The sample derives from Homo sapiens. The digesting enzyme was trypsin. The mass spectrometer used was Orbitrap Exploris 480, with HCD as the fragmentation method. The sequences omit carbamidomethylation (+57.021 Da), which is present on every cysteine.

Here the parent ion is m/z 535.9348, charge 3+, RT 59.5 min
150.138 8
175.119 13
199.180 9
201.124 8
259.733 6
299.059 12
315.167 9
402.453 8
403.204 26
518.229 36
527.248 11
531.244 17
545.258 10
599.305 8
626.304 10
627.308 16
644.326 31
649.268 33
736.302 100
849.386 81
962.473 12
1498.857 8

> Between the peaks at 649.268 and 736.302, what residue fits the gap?
Gap of 87.034 observed, consistent with residue mass 87.032 for serine (S).

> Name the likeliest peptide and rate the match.
1. ISETNVILSMDNNR | firm

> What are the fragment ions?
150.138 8 ?
175.119 13 y1
199.180 9 ?
201.124 8 b2
259.733 6 ?
299.059 12 ?
315.167 9 internal-TNV
402.453 8 ?
403.204 26 y3
518.229 36 y4
527.248 11 b5-18
531.244 17 ?
545.258 10 b5
599.305 8 ?
626.304 10 b6-18
627.308 16 b6-17
644.326 31 b6
649.268 33 y5
736.302 100 y6
849.386 81 y7
962.473 12 y8
1498.857 8 ?

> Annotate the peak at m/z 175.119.
That's y1 at m/z 175.119, in other words the last residue (R), charge 1+.

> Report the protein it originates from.
Keratin, type II cytoskeletal 1 (KRT1, P04264), residues 330 to 343.